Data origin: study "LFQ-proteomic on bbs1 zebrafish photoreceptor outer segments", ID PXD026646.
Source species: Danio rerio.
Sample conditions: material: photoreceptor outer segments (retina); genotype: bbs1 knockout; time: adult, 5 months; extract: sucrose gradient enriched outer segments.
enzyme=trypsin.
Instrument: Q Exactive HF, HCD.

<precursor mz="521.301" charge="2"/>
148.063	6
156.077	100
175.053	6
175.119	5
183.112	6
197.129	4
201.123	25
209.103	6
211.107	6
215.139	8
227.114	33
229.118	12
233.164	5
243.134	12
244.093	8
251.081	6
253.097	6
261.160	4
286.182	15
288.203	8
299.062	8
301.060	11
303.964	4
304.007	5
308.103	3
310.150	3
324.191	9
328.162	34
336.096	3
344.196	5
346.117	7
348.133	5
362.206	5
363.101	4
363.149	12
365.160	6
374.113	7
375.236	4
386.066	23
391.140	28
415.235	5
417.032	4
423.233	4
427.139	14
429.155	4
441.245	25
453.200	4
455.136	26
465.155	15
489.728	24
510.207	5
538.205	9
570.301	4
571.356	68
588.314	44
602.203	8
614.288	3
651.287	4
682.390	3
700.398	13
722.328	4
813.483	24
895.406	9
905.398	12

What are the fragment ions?
- y5, 571.356
- a2, 201.123
- y7, 813.483
- y5^2, 286.182
- y6, 700.398
- b2, 229.118
- b3-18, 324.191
- b2-18, 211.107
- y1, 175.119
- y3, 375.236
- y6-18, 682.390

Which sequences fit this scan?
EVLEPVTVR
Conf.: 99%

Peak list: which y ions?
y1, y3, y5, y6 and y7.